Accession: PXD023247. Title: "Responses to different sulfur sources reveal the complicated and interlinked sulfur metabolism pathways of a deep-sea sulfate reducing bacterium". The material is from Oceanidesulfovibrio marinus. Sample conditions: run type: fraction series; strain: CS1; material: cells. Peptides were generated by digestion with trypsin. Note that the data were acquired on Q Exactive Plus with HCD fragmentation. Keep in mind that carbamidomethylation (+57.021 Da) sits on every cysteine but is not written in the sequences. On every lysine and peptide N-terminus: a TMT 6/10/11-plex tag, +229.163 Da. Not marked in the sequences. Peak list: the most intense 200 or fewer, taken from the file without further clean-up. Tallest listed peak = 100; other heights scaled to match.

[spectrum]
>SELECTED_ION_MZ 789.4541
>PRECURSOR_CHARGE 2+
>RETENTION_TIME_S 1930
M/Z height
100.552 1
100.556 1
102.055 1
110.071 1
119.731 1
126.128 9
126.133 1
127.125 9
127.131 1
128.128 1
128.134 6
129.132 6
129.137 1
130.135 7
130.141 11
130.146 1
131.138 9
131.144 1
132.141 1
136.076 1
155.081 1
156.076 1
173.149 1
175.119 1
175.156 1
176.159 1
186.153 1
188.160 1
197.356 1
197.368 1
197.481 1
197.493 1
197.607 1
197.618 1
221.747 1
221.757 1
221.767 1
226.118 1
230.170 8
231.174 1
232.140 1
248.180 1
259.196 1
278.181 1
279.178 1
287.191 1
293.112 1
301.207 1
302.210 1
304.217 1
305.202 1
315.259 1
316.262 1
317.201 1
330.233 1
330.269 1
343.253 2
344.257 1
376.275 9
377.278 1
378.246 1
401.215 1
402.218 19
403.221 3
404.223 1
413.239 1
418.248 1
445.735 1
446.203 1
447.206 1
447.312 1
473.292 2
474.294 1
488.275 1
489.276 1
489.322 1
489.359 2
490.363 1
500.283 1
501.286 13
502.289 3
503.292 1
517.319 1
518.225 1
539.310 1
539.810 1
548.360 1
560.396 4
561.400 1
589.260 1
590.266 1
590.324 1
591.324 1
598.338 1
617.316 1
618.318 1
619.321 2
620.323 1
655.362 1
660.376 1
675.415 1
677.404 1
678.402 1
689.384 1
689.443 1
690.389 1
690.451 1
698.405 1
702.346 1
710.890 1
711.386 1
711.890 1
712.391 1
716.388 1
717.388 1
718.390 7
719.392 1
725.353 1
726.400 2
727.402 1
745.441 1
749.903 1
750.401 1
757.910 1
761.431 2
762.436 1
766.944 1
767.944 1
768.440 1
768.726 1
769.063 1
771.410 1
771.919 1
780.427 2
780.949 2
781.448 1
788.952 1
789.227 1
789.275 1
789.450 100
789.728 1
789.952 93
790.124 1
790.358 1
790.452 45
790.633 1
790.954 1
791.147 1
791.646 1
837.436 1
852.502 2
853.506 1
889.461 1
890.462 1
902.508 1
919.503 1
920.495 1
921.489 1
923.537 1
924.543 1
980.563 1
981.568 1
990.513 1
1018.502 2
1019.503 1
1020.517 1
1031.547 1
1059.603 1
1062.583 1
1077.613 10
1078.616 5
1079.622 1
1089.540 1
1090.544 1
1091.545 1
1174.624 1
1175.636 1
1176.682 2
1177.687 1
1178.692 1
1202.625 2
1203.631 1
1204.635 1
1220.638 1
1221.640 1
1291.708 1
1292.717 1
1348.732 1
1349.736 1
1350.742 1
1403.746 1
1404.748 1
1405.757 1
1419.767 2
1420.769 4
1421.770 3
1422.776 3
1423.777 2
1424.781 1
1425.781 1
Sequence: GDVPGAYEAIK (confidence 99%)
PTMs: only the fixed ones; Elemental formula: C66[13C]8H118N14[15N]2O21; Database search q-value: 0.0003; Protein's organism: Oceanidesulfovibrio marinus; Residues whose order the peaks leave open: none
Peak assignments:
y1	376.275
y2	489.359
y3	560.396
y4	689.443
y5	852.502
y6	923.537
y7	980.563
y8	1077.613
y8(2+)	539.310
y9	1176.682
y10	1291.708
b1	287.191
b2	402.218
b3	501.286
b4	598.338
b5	655.362
b6	726.400
b7	889.461
b8	1018.502
b9	1089.540
b10	1202.625
y8-18	1059.603
a1	259.196
a3	473.292
a6	698.405
a8	990.513
a10	1174.624
prec(2+)	789.450
int. PG	155.081
int. PGA	226.118
int. YE	293.112
int. PGAYE	518.225
int. PGAYEA	589.260
Imm-E	102.055
Imm-Y	136.076
intact tag	230.170
reporter ion	126.128
reporter ion	126.133
reporter ion	127.125
reporter ion	127.131
reporter ion	128.128
reporter ion	128.134
reporter ion	129.132
reporter ion	129.137
reporter ion	130.135
reporter ion	130.141
reporter ion	130.146
reporter ion	131.138
reporter ion	131.144
reporter ion isotope	132.141
intact tag isotope	231.174
y1 isotope	377.278
b2 isotope	403.221
b2 2nd isotope	404.223
a3 isotope	474.294
y2 isotope	490.363
b3 isotope	502.289
b3 2nd isotope	503.292
y8(2+) isotope	539.810
y3 isotope	561.400
int. PGAYEA isotope	590.266
y4 isotope	690.451
b6 isotope	727.402
prec(2+) isotope	789.952
prec(2+) 2nd isotope	790.452
prec(2+) 3rd isotope	790.954
y5 isotope	853.506
b7 isotope	890.462
y6 isotope	924.543
y7 isotope	981.568
b8 isotope	1019.503
y8 isotope	1078.616
y8 2nd isotope	1079.622
b9 isotope	1090.544
b9 2nd isotope	1091.545
a10 isotope	1175.636
y9 isotope	1177.687
y9 2nd isotope	1178.692
b10 isotope	1203.631
b10 2nd isotope	1204.635
y10 isotope	1292.717